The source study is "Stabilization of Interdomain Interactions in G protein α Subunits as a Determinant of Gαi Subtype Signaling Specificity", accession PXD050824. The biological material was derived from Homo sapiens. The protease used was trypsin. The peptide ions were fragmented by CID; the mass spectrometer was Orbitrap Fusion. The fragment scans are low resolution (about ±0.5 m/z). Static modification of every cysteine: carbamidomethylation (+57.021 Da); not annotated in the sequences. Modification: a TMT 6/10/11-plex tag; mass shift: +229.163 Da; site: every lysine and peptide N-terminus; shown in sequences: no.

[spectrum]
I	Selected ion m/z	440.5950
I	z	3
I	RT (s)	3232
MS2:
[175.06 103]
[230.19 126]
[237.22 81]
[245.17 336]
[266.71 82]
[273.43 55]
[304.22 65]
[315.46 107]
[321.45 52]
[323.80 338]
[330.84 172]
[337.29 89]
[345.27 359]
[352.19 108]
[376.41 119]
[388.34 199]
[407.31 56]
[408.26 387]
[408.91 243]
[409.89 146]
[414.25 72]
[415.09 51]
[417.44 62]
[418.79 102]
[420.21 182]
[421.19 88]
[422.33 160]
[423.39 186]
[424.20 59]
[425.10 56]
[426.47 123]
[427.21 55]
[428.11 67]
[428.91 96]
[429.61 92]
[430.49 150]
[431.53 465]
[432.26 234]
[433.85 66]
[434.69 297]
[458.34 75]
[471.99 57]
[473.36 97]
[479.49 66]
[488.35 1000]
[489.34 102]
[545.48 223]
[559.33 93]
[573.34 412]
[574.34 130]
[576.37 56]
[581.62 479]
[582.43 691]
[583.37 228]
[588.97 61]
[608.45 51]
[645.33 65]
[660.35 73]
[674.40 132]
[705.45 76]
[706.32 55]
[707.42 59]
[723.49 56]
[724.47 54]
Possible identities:
1. DISENKR [85%]
2. anything else [15%]
Modifications: only the fixed ones
Theoretical neutral mass: 1318.7611 Da
Error: +1.6 ppm
Residues whose order the peaks leave open: none
Peak annotations: {"175.06": "y1", "266.71": "y2^2", "323.80": "y3^2", "345.27": "b1", "388.34": "y4^2", "431.53": "y5^2", "434.69": "precursor-H2O^3", "458.34": "b2", "488.35": "y6^2", "545.48": "b3", "573.34": "b6^2", "674.40": "b4"}